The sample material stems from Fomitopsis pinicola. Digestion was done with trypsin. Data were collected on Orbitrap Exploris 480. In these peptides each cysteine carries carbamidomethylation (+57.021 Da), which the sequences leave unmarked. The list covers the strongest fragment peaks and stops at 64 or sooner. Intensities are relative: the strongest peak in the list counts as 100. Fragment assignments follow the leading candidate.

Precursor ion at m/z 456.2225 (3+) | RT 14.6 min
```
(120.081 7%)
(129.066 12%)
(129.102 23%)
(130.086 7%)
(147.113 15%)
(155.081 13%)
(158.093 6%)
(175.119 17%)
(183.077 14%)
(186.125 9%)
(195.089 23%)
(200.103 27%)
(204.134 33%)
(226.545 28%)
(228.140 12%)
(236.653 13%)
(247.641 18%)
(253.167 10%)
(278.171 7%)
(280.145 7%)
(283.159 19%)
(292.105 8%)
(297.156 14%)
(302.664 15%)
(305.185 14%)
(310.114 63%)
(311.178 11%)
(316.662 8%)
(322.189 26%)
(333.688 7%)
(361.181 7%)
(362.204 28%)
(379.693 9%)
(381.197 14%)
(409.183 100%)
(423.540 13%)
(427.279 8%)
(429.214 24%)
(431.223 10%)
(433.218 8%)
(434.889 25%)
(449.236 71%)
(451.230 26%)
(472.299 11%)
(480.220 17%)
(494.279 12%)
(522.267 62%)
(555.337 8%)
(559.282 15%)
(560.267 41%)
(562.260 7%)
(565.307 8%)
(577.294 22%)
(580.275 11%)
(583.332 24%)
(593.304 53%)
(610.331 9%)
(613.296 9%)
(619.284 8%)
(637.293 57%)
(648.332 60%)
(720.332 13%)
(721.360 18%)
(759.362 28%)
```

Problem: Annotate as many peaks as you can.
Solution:
* 175.12 = y1+
* 322.19 = y2+
* 451.23 = y3+
* 580.28 = y4+
* 637.29 = y5+
* 228.14 = b4++
* 583.33 = b5+
* 158.09 = y1-NH3+
* 433.22 = y3-H2O+
* 562.26 = y4-H2O+
* 619.28 = y5-H2O+
* 720.33 = y6-CH4SO+
* 253.17 = b2-NH3+
* 555.34 = a5+
* 434.89 = precursor-CH4SO+++
* 120.08 = imm(F)

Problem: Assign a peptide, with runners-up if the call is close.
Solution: LRGQQM(+15.99)GEEFR - secure

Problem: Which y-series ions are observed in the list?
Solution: y1, y2, y3, y4 and y5.